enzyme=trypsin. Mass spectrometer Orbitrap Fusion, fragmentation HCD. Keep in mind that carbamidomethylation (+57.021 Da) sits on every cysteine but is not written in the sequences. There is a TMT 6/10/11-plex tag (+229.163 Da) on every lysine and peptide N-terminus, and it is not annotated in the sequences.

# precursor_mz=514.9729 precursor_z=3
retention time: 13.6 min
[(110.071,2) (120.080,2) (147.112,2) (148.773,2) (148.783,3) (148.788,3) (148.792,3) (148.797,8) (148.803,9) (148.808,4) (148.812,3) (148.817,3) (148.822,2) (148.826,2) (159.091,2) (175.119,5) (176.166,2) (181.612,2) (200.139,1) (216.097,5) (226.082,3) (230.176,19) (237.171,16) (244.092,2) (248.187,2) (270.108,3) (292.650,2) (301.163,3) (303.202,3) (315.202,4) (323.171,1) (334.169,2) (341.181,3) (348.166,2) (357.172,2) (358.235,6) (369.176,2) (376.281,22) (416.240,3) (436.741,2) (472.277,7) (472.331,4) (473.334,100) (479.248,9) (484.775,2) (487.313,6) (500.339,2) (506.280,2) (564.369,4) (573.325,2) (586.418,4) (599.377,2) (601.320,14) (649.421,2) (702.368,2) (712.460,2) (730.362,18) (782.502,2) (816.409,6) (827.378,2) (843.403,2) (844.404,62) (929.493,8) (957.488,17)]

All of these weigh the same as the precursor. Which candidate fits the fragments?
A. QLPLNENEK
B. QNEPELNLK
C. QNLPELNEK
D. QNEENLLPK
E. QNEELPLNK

Final answer: D, QNEENLLPK.

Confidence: very high
Peak annotations: y1 = 376.281; y2 = 473.334; y2²⁺ = 237.171; y3 = 586.418; b1 = 358.235; b2 = 472.277; b3 = 601.320; b4 = 730.362; b5 = 844.404; b6 = 957.488; b5-NH3 = 827.378; a3 = 573.325; a4 = 702.368; a5 = 816.409; a6 = 929.493